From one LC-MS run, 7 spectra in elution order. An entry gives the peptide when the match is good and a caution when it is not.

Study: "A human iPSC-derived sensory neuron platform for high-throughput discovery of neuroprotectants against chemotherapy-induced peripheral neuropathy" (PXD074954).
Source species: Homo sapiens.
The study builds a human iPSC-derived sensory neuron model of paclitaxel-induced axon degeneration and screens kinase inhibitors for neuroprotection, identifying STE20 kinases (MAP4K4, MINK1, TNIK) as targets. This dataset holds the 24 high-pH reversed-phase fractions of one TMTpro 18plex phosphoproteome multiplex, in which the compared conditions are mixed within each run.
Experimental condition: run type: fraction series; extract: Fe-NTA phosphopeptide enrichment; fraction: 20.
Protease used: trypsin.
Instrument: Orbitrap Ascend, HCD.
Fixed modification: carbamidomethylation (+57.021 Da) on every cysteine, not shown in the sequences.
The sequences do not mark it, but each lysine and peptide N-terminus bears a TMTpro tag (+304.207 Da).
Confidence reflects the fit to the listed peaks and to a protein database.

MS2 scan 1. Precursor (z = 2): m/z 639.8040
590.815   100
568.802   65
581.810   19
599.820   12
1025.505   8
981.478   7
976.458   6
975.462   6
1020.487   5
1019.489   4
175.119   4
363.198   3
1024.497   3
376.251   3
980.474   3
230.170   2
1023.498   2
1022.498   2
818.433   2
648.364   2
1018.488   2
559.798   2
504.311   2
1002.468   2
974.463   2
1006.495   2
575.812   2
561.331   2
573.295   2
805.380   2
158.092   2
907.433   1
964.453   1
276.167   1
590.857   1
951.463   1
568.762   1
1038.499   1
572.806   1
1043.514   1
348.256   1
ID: AQGSTS[Phospho]STR
Conf.: possible
Alternatives: AQGST[Phospho]SSTR (unlikely)
Protein match: Tyrosine-protein phosphatase non-receptor type substrate 1 (SIRPA, P78324)
Observed mass: 1277.593 Da
Peak labels (first sequence):
590.815   100 "parent-H3PO4^2"
568.802   65 "n/a"
581.810   19 "n/a"
599.820   12 "n/a"
1025.505   8 "n/a"
981.478   7 "n/a"
976.458   6 "n/a"
975.462   6 "n/a"
1020.487   5 "n/a"
1019.489   4 "n/a"
175.119   4 "y1"
363.198   3 "y3"
1024.497   3 "n/a"
376.251   3 "b1"
980.474   3 "n/a"
230.170   2 "n/a"
1023.498   2 "n/a"
1022.498   2 "n/a"
818.433   2 "b6-H3PO4"
648.364   2 "b4"
1018.488   2 "n/a"
559.798   2 "n/a"
504.311   2 "b2"
1002.468   2 "n/a"
974.463   2 "n/a"
1006.495   2 "n/a"
575.812   2 "n/a"
561.331   2 "b3"
573.295   2 "n/a"
805.380   2 "y8-H3PO4"
158.092   2 "y1-NH3"
907.433   1 "n/a"
964.453   1 "n/a"
276.167   1 "y2"
590.857   1 "n/a"
951.463   1 "n/a"
568.762   1 "n/a"
1038.499   1 "n/a"
572.806   1 "n/a"
1043.514   1 "n/a"
348.256   1 "a1"

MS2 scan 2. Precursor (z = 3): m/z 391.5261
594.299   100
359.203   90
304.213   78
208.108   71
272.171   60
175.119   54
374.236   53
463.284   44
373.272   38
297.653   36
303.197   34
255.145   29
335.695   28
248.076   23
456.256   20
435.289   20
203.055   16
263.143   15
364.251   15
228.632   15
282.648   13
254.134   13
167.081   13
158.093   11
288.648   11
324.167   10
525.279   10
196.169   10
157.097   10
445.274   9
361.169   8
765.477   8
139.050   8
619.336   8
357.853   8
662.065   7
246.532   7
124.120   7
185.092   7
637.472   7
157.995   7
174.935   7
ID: SASS[Phospho]PSPR
Conf.: probable
Modified residues: phosphorylation on S4
Error: +0.5 ppm
Share of listed intensity explained: 38%
Protein match: E3 ubiquitin-protein ligase TRIP12 (TRIP12, Q14669)
Observed mass: 1171.556 Da
Peak labels:
594.299   100 "n/a"
359.203   90 "y3"
304.213   78 "n/a"
208.108   71 "n/a"
272.171   60 "y2"
175.119   54 "y1"
374.236   53 "n/a"
463.284   44 "b2"
373.272   38 "n/a"
297.653   36 "n/a"
303.197   34 "n/a"
255.145   29 "y2-NH3"
335.695   28 "n/a"
248.076   23 "n/a"
456.256   20 "y4"
435.289   20 "a2"
203.055   16 "n/a"
263.143   15 "y5-H3PO4^2"
364.251   15 "a1"
228.632   15 "y4^2"
282.648   13 "n/a"
254.134   13 "n/a"
167.081   13 "n/a"
158.093   11 "y1-NH3"
288.648   11 "n/a"
324.167   10 "n/a"
525.279   10 "y5-H3PO4"
196.169   10 "n/a"
157.097   10 "n/a"
445.274   9 "b2-H2O"
361.169   8 "n/a"
765.477   8 "n/a"
139.050   8 "n/a"
619.336   8 "b4-H3PO4"
357.853   8 "n/a"
662.065   7 "n/a"
246.532   7 "n/a"
124.120   7 "n/a"
185.092   7 "n/a"
637.472   7 "n/a"
157.995   7 "n/a"
174.935   7 "n/a"

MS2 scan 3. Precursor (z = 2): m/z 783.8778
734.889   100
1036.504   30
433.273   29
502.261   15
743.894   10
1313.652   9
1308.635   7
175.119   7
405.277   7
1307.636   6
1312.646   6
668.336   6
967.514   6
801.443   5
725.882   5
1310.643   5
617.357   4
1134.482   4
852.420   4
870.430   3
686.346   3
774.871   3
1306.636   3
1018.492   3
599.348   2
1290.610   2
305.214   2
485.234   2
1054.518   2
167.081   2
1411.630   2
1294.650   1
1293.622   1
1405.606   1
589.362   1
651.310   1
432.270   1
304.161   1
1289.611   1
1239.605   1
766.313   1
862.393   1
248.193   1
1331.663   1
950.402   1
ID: QPSPSPS[Phospho]PTER
Conf.: confident
Modified residues: phosphorylation on S7
Error: -0.1 ppm
Share of listed intensity explained: 74%
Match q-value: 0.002
Protein match: Protein PML (PML, P29590)
Observed mass: 1565.741 Da
Peak labels:
734.889   100 "parent-H3PO4^2"
1036.504   30 "y10-H3PO4"
433.273   29 "b1"
502.261   15 "y4"
743.894   10 "n/a"
1313.652   9 "n/a"
1308.635   7 "n/a"
175.119   7 "y1"
405.277   7 "a1"
1307.636   6 "n/a"
1312.646   6 "n/a"
668.336   6 "y6-H3PO4"
967.514   6 "b7-H3PO4"
801.443   5 "b5"
725.882   5 "n/a"
1310.643   5 "n/a"
617.357   4 "b3"
1134.482   4 "y10"
852.420   4 "y8-H3PO4"
870.430   3 "n/a"
686.346   3 "n/a"
774.871   3 "parent-H2O^2"
1306.636   3 "n/a"
1018.492   3 "n/a"
599.348   2 "b3-H2O"
1290.610   2 "n/a"
305.214   2 "tag ion"
485.234   2 "y4-NH3"
1054.518   2 "n/a"
167.081   2 "n/a"
1411.630   2 "n/a"
1294.650   1 "b10-H3PO4"
1293.622   1 "n/a"
1405.606   1 "n/a"
589.362   1 "a3"
651.310   1 "n/a"
432.270   1 "n/a"
304.161   1 "y2"
1289.611   1 "n/a"
1239.605   1 "n/a"
766.313   1 "y6"
862.393   1 "n/a"
248.193   1 "n/a"
1331.663   1 "n/a"
950.402   1 "y8"

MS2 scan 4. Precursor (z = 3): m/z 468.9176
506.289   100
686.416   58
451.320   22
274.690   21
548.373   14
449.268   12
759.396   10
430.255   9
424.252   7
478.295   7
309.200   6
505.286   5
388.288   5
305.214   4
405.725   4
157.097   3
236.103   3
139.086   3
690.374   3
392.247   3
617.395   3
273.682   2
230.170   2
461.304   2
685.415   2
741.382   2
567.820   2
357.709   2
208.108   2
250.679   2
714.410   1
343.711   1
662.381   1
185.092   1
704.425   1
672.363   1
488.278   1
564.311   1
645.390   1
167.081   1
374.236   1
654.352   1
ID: SGGPSS[Phospho]PK
Conf.: confident
Modified residues: phosphorylation on S6
Error: +0.2 ppm
Share of listed intensity explained: 64%
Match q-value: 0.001
Protein match: 3'-5' RNA nuclease TATDN2 (TATDN2, Q93075)
Observed mass: 1403.731 Da
Peak labels:
506.289   100 "b3"
686.416   58 "n/a"
451.320   22 "y1"
274.690   21 "y2^2"
548.373   14 "y2"
449.268   12 "b2"
759.396   10 "b6-H3PO4"
430.255   9 "n/a"
424.252   7 "n/a"
478.295   7 "a3"
309.200   6 "y3-H3PO4^2"
505.286   5 "n/a"
388.288   5 "n/a"
305.214   4 "tag ion"
405.725   4 "n/a"
157.097   3 "PS-CO internal"
236.103   3 "n/a"
139.086   3 "n/a"
690.374   3 "b5"
392.247   3 "b1"
617.395   3 "y3-H3PO4"
273.682   2 "n/a"
230.170   2 "n/a"
461.304   2 "n/a"
685.415   2 "n/a"
741.382   2 "n/a"
567.820   2 "n/a"
357.709   2 "n/a"
208.108   2 "n/a"
250.679   2 "n/a"
714.410   1 "n/a"
343.711   1 "n/a"
662.381   1 "a5"
185.092   1 "PS internal"
704.425   1 "y4-H3PO4"
672.363   1 "b5-H2O"
488.278   1 "b3-H2O"
564.311   1 "n/a"
645.390   1 "n/a"
167.081   1 "PS-H2O internal"
374.236   1 "n/a"
654.352   1 "n/a"

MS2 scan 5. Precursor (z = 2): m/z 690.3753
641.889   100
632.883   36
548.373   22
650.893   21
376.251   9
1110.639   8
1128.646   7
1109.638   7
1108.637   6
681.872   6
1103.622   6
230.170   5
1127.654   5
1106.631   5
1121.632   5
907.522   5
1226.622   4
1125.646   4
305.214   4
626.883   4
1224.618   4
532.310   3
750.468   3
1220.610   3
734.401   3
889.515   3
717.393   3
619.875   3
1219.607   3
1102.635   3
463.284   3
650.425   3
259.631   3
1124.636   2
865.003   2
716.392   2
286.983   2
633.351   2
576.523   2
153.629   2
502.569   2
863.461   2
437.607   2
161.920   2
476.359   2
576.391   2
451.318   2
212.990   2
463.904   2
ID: ASS[Phospho]TTPK
Conf.: probable
Modified residues: phosphorylation on S3
Error: +0.4 ppm
Share of listed intensity explained: 15%
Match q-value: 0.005
Protein match: THO complex subunit 2 (THOC2, Q8NI27)
Observed mass: 1378.736 Da
Peak labels:
641.889   100 "n/a"
632.883   36 "n/a"
548.373   22 "y2"
650.893   21 "n/a"
376.251   9 "b1"
1110.639   8 "n/a"
1128.646   7 "n/a"
1109.638   7 "n/a"
1108.637   6 "n/a"
681.872   6 "n/a"
1103.622   6 "n/a"
230.170   5 "n/a"
1127.654   5 "n/a"
1106.631   5 "n/a"
1121.632   5 "n/a"
907.522   5 "n/a"
1226.622   4 "n/a"
1125.646   4 "n/a"
305.214   4 "tag ion"
626.883   4 "n/a"
1224.618   4 "n/a"
532.310   3 "b3-H3PO4"
750.468   3 "y4"
1220.610   3 "n/a"
734.401   3 "b5-H3PO4"
889.515   3 "n/a"
717.393   3 "n/a"
619.875   3 "n/a"
1219.607   3 "n/a"
1102.635   3 "n/a"
463.284   3 "b2"
650.425   3 "n/a"
259.631   3 "n/a"
1124.636   2 "n/a"
865.003   2 "n/a"
716.392   2 "n/a"
286.983   2 "n/a"
633.351   2 "b4-H3PO4"
576.523   2 "n/a"
153.629   2 "n/a"
502.569   2 "n/a"
863.461   2 "n/a"
437.607   2 "n/a"
161.920   2 "n/a"
476.359   2 "n/a"
576.391   2 "n/a"
451.318   2 "y1"
212.990   2 "n/a"
463.904   2 "n/a"

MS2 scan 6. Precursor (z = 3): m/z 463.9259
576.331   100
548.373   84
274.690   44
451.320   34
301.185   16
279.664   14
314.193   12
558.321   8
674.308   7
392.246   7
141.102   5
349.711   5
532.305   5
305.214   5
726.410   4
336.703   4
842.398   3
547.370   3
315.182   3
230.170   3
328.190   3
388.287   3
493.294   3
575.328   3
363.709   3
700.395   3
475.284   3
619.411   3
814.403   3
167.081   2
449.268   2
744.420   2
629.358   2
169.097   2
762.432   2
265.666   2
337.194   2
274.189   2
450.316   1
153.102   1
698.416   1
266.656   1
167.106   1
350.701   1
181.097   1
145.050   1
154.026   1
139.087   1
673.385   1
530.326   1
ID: STT[Phospho]PAPK
Conf.: probable
Modified residues: phosphorylation on T3
Error: -0.2 ppm
Share of listed intensity explained: 72%
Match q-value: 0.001
Protein match: Serine/arginine repetitive matrix protein 2 (SRRM2, Q9UQ35)
Observed mass: 1388.756 Da
Peak labels:
576.331   100 "b3-H3PO4"
548.373   84 "y2"
274.690   44 "y2^2"
451.320   34 "y1"
301.185   16 "n/a"
279.664   14 "n/a"
314.193   12 "n/a"
558.321   8 "n/a"
674.308   7 "b3"
392.246   7 "b1"
141.102   5 "PA-CO internal"
349.711   5 "n/a"
532.305   5 "n/a"
305.214   5 "tag ion"
726.410   4 "n/a"
336.703   4 "n/a"
842.398   3 "b5"
547.370   3 "n/a"
315.182   3 "n/a"
230.170   3 "n/a"
328.190   3 "n/a"
388.287   3 "n/a"
493.294   3 "b2"
575.328   3 "n/a"
363.709   3 "n/a"
700.395   3 "n/a"
475.284   3 "b2-H2O"
619.411   3 "y3"
814.403   3 "a5"
167.081   2 "n/a"
449.268   2 "n/a"
744.420   2 "b5-H3PO4"
629.358   2 "n/a"
169.097   2 "PA internal"
762.432   2 "n/a"
265.666   2 "n/a"
337.194   2 "n/a"
274.189   2 "n/a"
450.316   1 "n/a"
153.102   1 "n/a"
698.416   1 "n/a"
266.656   1 "n/a"
167.106   1 "n/a"
350.701   1 "n/a"
181.097   1 "n/a"
145.050   1 "n/a"
154.026   1 "n/a"
139.087   1 "n/a"
673.385   1 "b4-H3PO4"
530.326   1 "n/a"

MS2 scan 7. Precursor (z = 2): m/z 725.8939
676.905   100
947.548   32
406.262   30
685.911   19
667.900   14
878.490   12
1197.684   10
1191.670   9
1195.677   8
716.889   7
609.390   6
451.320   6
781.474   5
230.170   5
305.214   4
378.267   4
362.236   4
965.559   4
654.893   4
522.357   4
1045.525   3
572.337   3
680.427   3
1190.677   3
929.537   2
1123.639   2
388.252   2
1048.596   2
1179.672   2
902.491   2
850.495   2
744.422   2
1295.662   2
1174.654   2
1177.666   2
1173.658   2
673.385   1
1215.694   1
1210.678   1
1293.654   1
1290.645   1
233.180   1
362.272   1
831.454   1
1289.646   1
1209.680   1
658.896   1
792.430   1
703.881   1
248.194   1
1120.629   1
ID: TPS[Phospho]TASAK
Conf.: confident
Modified residues: phosphorylation on S3
Error: +0.5 ppm
Share of listed intensity explained: 64%
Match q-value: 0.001
Protein match: Pecanex-like protein 3 (PCNX3, Q9H6A9)
Observed mass: 1449.773 Da
Peak labels:
676.905   100 "parent-H3PO4^2"
947.548   32 "y7-H3PO4"
406.262   30 "b1"
685.911   19 "n/a"
667.900   14 "n/a"
878.490   12 "n/a"
1197.684   10 "n/a"
1191.670   9 "n/a"
1195.677   8 "n/a"
716.889   7 "parent-H2O^2"
609.390   6 "y3"
451.320   6 "y1"
781.474   5 "y5"
230.170   5 "n/a"
305.214   4 "tag ion"
378.267   4 "a1"
362.236   4 "n/a"
965.559   4 "n/a"
654.893   4 "n/a"
522.357   4 "y2"
1045.525   3 "y7"
572.337   3 "b3-H3PO4"
680.427   3 "y4"
1190.677   3 "n/a"
929.537   2 "n/a"
1123.639   2 "n/a"
388.252   2 "n/a"
1048.596   2 "n/a"
1179.672   2 "n/a"
902.491   2 "b7-H3PO4"
850.495   2 "y6-H3PO4"
744.422   2 "b5-H3PO4"
1295.662   2 "n/a"
1174.654   2 "n/a"
1177.666   2 "n/a"
1173.658   2 "n/a"
673.385   1 "b4-H3PO4"
1215.694   1 "n/a"
1210.678   1 "n/a"
1293.654   1 "n/a"
1290.645   1 "n/a"
233.180   1 "n/a"
362.272   1 "n/a"
831.454   1 "b6-H3PO4"
1289.646   1 "n/a"
1209.680   1 "n/a"
658.896   1 "n/a"
792.430   1 "n/a"
703.881   1 "n/a"
248.194   1 "n/a"
1120.629   1 "n/a"